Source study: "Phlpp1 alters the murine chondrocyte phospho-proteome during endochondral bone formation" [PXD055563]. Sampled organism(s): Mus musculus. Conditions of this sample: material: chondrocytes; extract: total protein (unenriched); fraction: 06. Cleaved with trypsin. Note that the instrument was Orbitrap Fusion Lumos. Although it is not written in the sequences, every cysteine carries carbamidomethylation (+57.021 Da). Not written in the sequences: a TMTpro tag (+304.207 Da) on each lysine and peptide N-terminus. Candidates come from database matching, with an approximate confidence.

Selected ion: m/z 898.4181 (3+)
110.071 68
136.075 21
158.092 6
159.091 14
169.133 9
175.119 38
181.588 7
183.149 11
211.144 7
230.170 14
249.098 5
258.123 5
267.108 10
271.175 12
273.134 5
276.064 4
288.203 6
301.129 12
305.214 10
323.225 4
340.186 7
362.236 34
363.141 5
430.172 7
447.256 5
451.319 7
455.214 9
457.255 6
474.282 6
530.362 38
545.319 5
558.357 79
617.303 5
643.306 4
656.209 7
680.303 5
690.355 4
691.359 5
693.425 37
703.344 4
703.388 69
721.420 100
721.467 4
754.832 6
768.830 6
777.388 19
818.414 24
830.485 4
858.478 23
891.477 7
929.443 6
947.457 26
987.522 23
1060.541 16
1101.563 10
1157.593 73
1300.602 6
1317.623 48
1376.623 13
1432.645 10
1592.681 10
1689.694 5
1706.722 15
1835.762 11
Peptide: GPVYHENCDCPLEDSAAWLR
Estimated confidence: very high, 99%
Matched intensity: 89%
Cleavages seen: 17 of 19
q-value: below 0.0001
From protein: Protein O-glucosyltransferase 2 (Poglut2, Q9JHP7)
Residues: 130-149
Organism: Mus musculus
Residues the ladder does not order: P2-V3, S15-A16
Fragment assignments: 175.119 -> y1+; 288.203 -> y2+; 474.282 -> y3+; 545.319 -> y4+; 703.388 -> y6+; 818.414 -> y7+; 947.457 -> y8+; 1060.541 -> y9+; 1157.593 -> y10+; 1317.623 -> y11+; 1432.645 -> y12+; 1592.681 -> y13+; 1706.722 -> y14+; 1835.762 -> y15+; 362.236 -> b1+; 558.357 -> b3+; 721.420 -> b4+; 858.478 -> b5+; 987.522 -> b6+; 1101.563 -> b7+; 1376.623 -> b9+; 768.830 -> b10++; 158.092 -> y1-NH3+; 271.175 -> y2-NH3+; 457.255 -> y3-NH3+; 929.443 -> y8-H2O+; 1300.602 -> y11-NH3+; 1689.694 -> y14-NH3+; 680.303 -> b9-NH3++; 530.362 -> a3+; 693.425 -> a4+; 830.485 -> a5+; 183.149 -> int(PL-CO); 211.144 -> int(PL); 249.098 -> int(HE-H2O); 258.123 -> int(AW); 267.108 -> int(HE); 273.134 -> int(YH-CO); 276.064 -> int(CD); 301.129 -> int(YH); 340.186 -> int(PLE); 430.172 -> int(YHE); 455.214 -> int(PLED); 110.071 -> Imm-H; 136.075 -> Imm-Y; 159.091 -> Imm-W; 305.214 -> intact tag